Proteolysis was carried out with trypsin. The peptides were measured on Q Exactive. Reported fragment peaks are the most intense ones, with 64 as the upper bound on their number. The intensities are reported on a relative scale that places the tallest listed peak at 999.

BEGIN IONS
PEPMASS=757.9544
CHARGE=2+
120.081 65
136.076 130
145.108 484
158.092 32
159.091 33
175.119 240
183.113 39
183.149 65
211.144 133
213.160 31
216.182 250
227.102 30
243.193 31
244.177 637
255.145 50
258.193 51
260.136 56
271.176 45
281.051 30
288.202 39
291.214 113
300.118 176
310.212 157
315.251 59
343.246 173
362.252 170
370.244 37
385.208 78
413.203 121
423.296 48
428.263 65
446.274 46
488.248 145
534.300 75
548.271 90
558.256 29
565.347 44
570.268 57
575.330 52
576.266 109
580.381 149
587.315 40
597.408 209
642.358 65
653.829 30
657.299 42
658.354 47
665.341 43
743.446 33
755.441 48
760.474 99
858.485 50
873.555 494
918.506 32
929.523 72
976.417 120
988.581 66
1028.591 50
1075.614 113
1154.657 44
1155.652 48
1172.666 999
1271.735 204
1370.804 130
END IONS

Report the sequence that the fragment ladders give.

Precursor record: m/z 757.9544 | charge 2+ | neutral mass 1513.894 Da.

Take water plus a proton (19.018) as the start and read the y series from the C-terminus:
y1 175.119: +156.101 = R
y2 288.202: +113.083 = L/I
y 597.408: +309.206 = a gap that this step does not resolve
y 760.474: +163.066 = Y
y 873.555: +113.081 = L/I
y 988.581: +115.026 = D
y 1075.614: +87.033 = S
y 1172.666: +97.052 = P
y 1271.735: +99.069 = V
From: last y ion; to: whole peptide (MH+); difference: 243.17 = V with the terminal +144.10

Reading the b ions from the N-terminus, with a proton (1.007) as the start:
b1 244.177: +243.170 = V with the terminal +144.10
b2 343.246: +99.069 = V
b 642.358: +299.112 = a gap that this step does not resolve
b 755.441: +113.083 = L/I
b 918.506: +163.065 = Y

These singly charged ions give only part of the sequence: [iTRAQ4plex]-VVPSDLY<309.206>LR. L stands for leucine or isoleucine, which have the same mass.

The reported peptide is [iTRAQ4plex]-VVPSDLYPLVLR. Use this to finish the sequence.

Gap 309.206 -> PLV (309.205)
Calculated mass 1513.899 Da; observed 1513.894 Da.

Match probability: 0.99
Ion assignments:
imm Y	136.076
intact tag	145.108
y(1)-NH3	158.092
y(1)	175.119
int(PL-CO)	183.149
int(PL)	211.144
int(LV)	213.160
a(1)	216.182
b(1)	244.177
y(2)-NH3	271.176
y(2)	288.202
int(PSD)	300.118
int(PLV)	310.212
a(2)	315.251
b(2)	343.246
y(3)-NH3	370.244
int(PSDL)	413.203
int(PLVL)	423.296
int(PSDLY)	576.266
y(5)-NH3	580.381
y(5)	597.408
b(5)	642.358
y(6)-NH3	743.446
b(6)	755.441
y(6)	760.474
y(7)	873.555
b(7)	918.506
y(8)	988.581
y(9)	1075.614
y(10)-H2O	1154.657
y(10)-H2O iso1	1155.652
y(10)	1172.666
y(11)	1271.735